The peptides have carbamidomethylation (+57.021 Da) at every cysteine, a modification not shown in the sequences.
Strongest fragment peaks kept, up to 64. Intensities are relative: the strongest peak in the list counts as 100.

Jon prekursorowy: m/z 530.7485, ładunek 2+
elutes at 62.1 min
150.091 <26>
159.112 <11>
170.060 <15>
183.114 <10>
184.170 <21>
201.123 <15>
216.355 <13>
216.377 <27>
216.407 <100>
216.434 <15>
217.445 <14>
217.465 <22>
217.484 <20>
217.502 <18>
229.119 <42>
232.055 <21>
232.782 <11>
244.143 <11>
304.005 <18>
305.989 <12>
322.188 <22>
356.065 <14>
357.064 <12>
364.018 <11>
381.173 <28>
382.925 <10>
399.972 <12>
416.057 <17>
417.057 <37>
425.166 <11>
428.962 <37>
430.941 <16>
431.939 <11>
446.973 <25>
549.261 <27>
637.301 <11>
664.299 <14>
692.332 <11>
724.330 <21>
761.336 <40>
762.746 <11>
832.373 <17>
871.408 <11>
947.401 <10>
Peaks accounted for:
| m/z | ion |
|---|---|
| 549.261 | y4 |
| 761.336 | y6 |
| 381.173 | y6 2+ |
| 832.373 | y7 |
| 947.401 | y8 |
| 229.119 | b2 |
| 201.123 | a2 |
Best candidate: LDAPDWMGR - 0.99
Mods: none | Calculated mass: 1059.4808 Da | Error: +1.6 ppm | Matched intensity: 20% | Backbone bonds with an ion: 4 of 8 | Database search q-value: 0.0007 | Species: Danio rerio

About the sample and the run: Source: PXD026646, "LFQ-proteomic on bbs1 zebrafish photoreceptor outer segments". This sample is of Danio rerio origin. Sample conditions: material: photoreceptor outer segments (retina); genotype: wild type sibling; time: adult, 5 months; extract: sucrose gradient enriched outer segments. The digestion used trypsin. Spectra were acquired by HCD fragmentation; the instrument was Q Exactive HF.